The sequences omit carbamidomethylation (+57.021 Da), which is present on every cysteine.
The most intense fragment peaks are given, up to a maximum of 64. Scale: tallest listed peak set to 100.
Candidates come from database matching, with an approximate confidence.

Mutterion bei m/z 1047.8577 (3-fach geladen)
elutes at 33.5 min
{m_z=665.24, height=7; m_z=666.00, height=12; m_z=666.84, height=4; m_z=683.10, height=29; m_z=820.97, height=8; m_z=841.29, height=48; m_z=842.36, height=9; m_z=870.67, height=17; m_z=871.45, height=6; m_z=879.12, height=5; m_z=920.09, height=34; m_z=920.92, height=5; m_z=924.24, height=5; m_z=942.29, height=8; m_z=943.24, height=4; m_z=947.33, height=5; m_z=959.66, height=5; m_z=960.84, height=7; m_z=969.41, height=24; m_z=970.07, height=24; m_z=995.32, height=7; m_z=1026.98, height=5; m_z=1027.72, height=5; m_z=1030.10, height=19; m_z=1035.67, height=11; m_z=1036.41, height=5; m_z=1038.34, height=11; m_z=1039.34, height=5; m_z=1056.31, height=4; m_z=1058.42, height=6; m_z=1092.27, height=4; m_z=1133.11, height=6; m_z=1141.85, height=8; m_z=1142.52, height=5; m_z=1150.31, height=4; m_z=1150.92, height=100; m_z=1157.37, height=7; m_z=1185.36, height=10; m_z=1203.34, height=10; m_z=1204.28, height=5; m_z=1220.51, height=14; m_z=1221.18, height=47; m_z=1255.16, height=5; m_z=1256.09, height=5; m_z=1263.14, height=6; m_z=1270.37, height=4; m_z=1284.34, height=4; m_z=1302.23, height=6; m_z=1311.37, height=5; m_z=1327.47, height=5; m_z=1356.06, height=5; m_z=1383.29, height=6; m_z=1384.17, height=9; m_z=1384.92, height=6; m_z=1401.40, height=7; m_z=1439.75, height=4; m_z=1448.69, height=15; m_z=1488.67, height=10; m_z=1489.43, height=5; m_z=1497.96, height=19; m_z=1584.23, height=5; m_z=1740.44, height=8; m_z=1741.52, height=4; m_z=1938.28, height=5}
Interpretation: AGAGVNNVPVEECSEAGVVVFNTPGANANAVK [0.90]
Formula: C133H213N39O47S
Bond coverage: 9 of 31
Protein: D-3-phosphoglycerate dehydrogenase (C8U37_105167, A0A2T5IN82)
Residues: 56-87
Species: Trichococcus patagoniensis
Precursor neutral mass: 3140.551 Da
Stretches of unproven order: A1-V8, P9-V18, P24-A28, N29-A30, V31-K32
Assignments: 665.24 b8-H2O, 666.00 b8-NH3, 666.84 b8-NH3 13C, 683.10 b8, 841.29 y9, 842.36 y9 13C, 920.09 b19(2+), 924.24 y10-H2O, 942.29 y10, 943.24 y10 13C, 960.84 b20-H2O(2+), 970.07 b20(2+), 1038.34 y11-H2O, 1056.31 y11, 1141.85 b23-H2O(2+), 1150.92 b23(2+), 1185.36 y12-H2O, 1203.34 y12, 1204.28 y12 13C, 1284.34 y13-H2O, 1311.37 b27-H2O(2+), 1356.06 b28(2+), 1401.40 y14, 1448.69 b30(2+), 1497.96 b31(2+) or y30-H2O(2+), 1740.44 b18, 1741.52 b18 13C

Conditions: The sample derives from Trichococcus patagoniensis. The sample: strain: DSM 18806T; material: cells; treatment: growth at 0 °C; extract: French press lysate, in-gel tryptic digest; fraction: gel slice c. For digestion, trypsin was used. MS2 spectra: CID, acquired on LTQ Orbitrap. Fragments were measured at unit resolution, so match them within 0.5 m/z.